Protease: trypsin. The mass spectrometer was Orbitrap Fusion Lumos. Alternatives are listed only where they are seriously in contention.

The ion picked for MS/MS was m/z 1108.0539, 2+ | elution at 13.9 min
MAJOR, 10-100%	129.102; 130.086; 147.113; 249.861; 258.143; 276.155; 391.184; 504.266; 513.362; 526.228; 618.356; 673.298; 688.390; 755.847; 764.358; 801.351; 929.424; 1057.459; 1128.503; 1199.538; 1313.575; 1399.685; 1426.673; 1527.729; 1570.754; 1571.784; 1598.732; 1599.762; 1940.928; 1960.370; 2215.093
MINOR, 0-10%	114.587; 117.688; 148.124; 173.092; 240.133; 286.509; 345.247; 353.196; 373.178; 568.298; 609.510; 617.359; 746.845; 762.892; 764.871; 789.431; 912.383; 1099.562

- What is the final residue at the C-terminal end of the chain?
  K (lysine).

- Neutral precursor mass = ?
  The calculation (m/z − 1.00728) × 2 returns 2214.093 Da.

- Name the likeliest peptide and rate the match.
  (pyro)-QREEFQQQAANLTAIIDEK
P(correct): 0.99

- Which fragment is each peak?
  129.102 → y1-H2O
130.086 → y1-NH3
147.113 → y1
173.092 → TA internal
258.143 → y2-H2O
276.155 → y2
373.178 → y3-H2O
391.184 → y3
504.266 → y4
526.228 → b4
617.359 → y5
673.298 → b5
688.390 → y6
755.847 → b13-NH3++
762.892 → y14-H2O++
764.358 → b13++
789.431 → y7
801.351 → b6
912.383 → b7-NH3
929.424 → b7
1057.459 → b8
1128.503 → b9
1199.538 → b10
1313.575 → b11
1426.673 → b12
1527.729 → b13
1570.754 → a14
1598.732 → b14
2215.093 → p

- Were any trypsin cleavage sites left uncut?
  The number of missed sites is 1: after R2.

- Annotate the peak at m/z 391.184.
  The signal at m/z 391.184 is annotated y3: the last 3 residues (DEK), charge 1+.